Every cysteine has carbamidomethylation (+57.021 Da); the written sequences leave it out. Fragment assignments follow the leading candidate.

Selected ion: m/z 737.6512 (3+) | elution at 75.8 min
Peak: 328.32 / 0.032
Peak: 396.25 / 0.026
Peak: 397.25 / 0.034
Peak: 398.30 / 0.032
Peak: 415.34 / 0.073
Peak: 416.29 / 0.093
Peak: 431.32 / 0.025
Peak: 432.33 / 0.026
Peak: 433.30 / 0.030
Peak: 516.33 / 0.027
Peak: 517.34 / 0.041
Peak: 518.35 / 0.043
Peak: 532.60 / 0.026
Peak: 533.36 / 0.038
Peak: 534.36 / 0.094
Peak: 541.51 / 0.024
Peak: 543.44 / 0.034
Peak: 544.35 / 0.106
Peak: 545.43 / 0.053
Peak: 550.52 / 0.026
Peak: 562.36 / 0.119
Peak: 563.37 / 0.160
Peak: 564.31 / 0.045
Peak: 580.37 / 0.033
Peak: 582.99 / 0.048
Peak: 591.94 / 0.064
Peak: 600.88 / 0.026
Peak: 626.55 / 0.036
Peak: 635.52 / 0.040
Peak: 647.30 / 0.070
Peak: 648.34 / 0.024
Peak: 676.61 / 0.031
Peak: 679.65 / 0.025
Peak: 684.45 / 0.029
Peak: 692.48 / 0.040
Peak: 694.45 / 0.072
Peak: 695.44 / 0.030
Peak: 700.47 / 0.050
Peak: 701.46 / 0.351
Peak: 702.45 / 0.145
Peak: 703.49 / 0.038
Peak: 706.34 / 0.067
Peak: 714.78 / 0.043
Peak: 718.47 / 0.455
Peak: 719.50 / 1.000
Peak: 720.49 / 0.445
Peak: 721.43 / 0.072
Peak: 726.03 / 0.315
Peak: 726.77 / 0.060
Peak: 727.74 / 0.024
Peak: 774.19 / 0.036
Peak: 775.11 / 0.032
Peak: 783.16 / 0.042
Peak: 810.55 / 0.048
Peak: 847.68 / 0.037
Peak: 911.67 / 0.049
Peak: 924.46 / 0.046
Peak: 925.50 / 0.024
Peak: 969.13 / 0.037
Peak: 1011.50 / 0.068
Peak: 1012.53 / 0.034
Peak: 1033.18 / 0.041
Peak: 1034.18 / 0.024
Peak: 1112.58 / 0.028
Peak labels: nothing assigned
Assignment: unidentified
Precursor neutral mass: 2209.932 Da

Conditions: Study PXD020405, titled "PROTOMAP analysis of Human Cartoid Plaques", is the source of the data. The sample analysed here came from Homo sapiens. Sample details: material: carotid atherosclerotic plaque tissue; clinical group: carotid atherosclerosis; method: SDS-PAGE in-gel tryptic digest, label-free LC-MS/MS; fraction: gel band 2. For digestion, trypsin was used. The experiment used CID for fragmentation. Fragment m/z values are accurate only to about 0.5.